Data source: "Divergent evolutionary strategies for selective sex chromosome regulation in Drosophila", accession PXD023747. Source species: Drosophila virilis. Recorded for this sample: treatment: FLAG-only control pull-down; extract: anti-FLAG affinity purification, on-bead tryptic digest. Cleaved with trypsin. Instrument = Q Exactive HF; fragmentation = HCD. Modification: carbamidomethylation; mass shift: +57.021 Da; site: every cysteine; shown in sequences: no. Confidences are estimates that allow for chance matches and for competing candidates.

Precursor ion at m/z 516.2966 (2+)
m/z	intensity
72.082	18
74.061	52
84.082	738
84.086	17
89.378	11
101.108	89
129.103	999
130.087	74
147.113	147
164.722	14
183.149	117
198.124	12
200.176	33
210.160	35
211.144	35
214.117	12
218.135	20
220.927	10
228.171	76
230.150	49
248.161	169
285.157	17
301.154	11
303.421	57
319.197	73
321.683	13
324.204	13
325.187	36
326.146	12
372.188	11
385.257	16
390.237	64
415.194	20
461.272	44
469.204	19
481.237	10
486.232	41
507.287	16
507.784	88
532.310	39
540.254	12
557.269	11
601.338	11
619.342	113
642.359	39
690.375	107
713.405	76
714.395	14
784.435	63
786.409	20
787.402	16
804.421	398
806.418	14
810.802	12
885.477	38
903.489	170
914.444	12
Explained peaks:
| m/z | ion |
|---|---|
| 147.113 | y1 |
| 248.161 | y2 |
| 319.197 | y3 |
| 390.237 | y4 |
| 461.272 | y5 |
| 532.310 | y6 |
| 619.342 | y7 |
| 690.375 | y8 |
| 804.421 | y9 |
| 903.489 | y10 |
| 228.171 | b2 |
| 642.359 | b7 |
| 321.683 | b7++ |
| 784.435 | b9 |
| 885.477 | b10 |
| 129.103 | y1-H2O |
| 130.087 | y1-NH3 |
| 230.150 | y2-H2O |
| 786.409 | y9-H2O |
| 787.402 | y9-NH3 |
| 210.160 | b2-H2O |
| 211.144 | b2-NH3 |
| 324.204 | b3-H2O |
| 325.187 | b3-NH3 |
| 101.108 | a1 |
| 200.176 | a2 |
| 507.287 | parent-H2O++ |
| 507.784 | parent-NH3++ |
| 214.117 | internal-VN |
| 285.157 | internal-VNA |
| 372.188 | internal-VNAS |
| 72.082 | imm(V) |
| 74.061 | imm(T) |
| 84.082 | imm(K-NH3) |
Possible sequences: {"KVNASAAAATK": "high"}
Calculated mass: 1030.5771 Da | Precursor mass error: +1.5 ppm | Share of listed intensity explained: 88% | Bond coverage: 10 of 10 | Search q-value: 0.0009 | Residues the ladder does not order: none